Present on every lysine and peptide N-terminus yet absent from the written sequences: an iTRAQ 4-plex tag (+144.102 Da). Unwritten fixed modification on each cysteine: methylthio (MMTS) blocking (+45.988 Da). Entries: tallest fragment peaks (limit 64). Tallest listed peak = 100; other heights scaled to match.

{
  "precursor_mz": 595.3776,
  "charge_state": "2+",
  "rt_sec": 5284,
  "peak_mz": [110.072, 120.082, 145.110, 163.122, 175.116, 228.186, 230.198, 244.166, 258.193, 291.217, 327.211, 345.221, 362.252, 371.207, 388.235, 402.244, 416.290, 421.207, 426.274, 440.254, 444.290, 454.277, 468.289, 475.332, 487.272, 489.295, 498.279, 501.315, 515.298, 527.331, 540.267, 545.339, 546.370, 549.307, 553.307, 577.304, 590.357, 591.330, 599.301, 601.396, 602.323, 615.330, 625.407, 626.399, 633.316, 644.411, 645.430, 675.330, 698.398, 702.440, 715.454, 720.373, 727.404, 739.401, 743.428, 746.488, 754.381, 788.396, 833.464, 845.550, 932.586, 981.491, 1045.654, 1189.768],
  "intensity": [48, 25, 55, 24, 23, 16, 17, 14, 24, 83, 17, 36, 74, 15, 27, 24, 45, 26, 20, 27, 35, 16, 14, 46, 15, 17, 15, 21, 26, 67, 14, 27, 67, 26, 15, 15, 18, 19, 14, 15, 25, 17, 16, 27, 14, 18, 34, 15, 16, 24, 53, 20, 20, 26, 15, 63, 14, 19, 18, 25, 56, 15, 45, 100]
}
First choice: LSVTVAIAK - 60%; ISVTVAIAK - 30%
Measured neutral mass: 1188.741 Da
Annotation (first sequence): 1189.768 parent, 291.217 y1, 362.252 y2, 546.370 y4, 527.331 b4-18, 746.488 y6, 932.586 y8, 145.110 cleaved tag, 715.454 b6, 475.332 y3, 345.221 b2, 444.290 b3, 645.430 y5, 545.339 b4, 626.399 b5-18, 845.550 y7, 258.193 b1, 644.411 b5, 327.211 b2-18, 230.198 a1

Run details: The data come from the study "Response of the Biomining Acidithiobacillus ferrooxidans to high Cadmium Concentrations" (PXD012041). Organism of origin: Acidithiobacillus ferrooxidans ATCC 53993. The sample: strain: ATCC 53993; material: cells; itraq mix: control (114), adapted to 100 mM CdSO4 (115), 60 min shock in 75 mM CdSO4 (116). Digested with trypsin. Instrument | TripleTOF 5600.